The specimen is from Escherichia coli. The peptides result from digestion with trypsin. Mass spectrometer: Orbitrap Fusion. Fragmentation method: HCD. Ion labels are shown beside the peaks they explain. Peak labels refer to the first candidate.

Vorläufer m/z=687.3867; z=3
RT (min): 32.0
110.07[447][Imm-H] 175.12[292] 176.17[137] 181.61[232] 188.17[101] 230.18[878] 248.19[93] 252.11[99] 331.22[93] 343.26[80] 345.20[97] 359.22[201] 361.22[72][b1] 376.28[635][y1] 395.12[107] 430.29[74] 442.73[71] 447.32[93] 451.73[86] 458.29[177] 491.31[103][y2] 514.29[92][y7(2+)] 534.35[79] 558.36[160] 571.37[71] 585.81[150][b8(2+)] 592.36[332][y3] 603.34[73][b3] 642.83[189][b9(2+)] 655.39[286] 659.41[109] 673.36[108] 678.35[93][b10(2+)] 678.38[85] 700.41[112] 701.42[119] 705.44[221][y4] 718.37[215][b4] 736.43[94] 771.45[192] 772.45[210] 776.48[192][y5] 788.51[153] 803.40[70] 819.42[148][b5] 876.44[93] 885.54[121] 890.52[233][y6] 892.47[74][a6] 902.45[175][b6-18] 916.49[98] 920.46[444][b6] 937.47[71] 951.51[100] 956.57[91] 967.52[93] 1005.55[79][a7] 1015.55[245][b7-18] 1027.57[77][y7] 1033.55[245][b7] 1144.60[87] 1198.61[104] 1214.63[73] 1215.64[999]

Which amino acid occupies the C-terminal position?
It is lysine (K).

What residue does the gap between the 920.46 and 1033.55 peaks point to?
The gap equals 113.09 and corresponds to leucine or isoleucine (L/I), which has a residue mass of 113.08.

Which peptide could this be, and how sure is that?
1. [+229.1629]-MLEDTTIHNAITDK[+229.1629] [90%]

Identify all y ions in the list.
y1, y2, y3, y4, y5, y6 and y7.

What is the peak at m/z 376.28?
That peak, m/z 376.28, is y1: the last residue (K), charge 1+.